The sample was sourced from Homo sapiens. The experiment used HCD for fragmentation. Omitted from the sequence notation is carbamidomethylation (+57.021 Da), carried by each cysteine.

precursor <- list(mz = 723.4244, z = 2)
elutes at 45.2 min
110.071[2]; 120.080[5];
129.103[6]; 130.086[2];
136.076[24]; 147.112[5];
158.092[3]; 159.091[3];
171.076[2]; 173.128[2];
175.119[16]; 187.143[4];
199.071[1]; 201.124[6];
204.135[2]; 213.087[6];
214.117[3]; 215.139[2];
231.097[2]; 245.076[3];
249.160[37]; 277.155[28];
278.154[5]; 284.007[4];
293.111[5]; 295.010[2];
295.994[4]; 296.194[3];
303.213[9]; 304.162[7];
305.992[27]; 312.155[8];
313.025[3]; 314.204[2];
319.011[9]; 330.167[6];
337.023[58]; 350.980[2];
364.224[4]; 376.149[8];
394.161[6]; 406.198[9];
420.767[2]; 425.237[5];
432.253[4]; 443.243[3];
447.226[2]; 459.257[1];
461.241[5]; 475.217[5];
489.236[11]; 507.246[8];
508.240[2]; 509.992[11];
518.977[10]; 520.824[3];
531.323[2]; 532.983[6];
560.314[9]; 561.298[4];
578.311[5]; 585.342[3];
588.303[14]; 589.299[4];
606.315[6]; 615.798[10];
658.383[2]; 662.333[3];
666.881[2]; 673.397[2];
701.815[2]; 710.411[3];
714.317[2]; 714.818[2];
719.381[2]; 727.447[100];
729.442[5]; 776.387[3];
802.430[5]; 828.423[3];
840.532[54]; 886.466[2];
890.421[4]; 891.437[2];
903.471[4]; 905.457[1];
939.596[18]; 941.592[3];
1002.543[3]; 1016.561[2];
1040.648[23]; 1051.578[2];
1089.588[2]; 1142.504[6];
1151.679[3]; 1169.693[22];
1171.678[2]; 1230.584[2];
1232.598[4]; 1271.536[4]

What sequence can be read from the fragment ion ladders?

Neutral precursor mass: 1444.834 Da, from m/z 723.4244 at charge 2+.

From a start of water plus a proton (19.018), the y ions read from the C-terminal end:
y1 175.119: +156.101 = R
y2 303.213: +128.094 = K
y3 432.253: +129.040 = E
y4 531.323: +99.070 = V
y6 727.447: +196.124 = tentatively P + V, order unknown
y7 840.532: +113.085 = L/I
y8 939.596: +99.064 = V
y9 1040.648: +101.052 = T
y10 1169.693: +129.045 = E
Final y -> MH+: 276.15 = tentatively L/I + Y, order unknown

b fragments, read from the N-terminus, starting with one proton (1.007):
b2 277.155: +276.148 = tentatively L/I + Y, order unknown
b3 406.198: +129.043 = E
b4 507.246: +101.048 = T
b5 606.315: +99.069 = V

Combined: (276.148 Da)ETVL(196.124 Da)VEKR. These steps give only the mass of each gap. Each L may be isoleucine.

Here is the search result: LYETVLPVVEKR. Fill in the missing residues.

- LY: calculated 276.147, observed 276.148
- PV: calculated 196.121, observed 196.124
Whole peptide: calculated 1444.829 Da, measured 1444.834.

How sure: secure, 99%
Ion assignments: 136.076 immonium Y; 158.092 y1-NH3; 173.128 internal TV-CO; 175.119 y1; 201.124 internal TV; 213.087 internal ET-H2O; 231.097 internal ET; 249.160 a2; 277.155 b2; 293.111 internal YE; 303.213 y2; 312.155 internal ETV-H2O; 330.167 internal ETV; 364.224 y6++; 376.149 internal YET-H2O; 394.161 internal YET; 406.198 b3; 420.767 y7++; 425.237 internal PVVE; 432.253 y3; 489.236 b4-H2O; 507.246 b4; 520.824 y9++; 531.323 y4; 585.342 y10++; 588.303 b5-H2O; 606.315 b5; 666.881 y11++; 710.411 y6-NH3; 727.447 y6; 840.532 y7; 939.596 y8; 1040.648 y9; 1151.679 y10-H2O; 1169.693 y10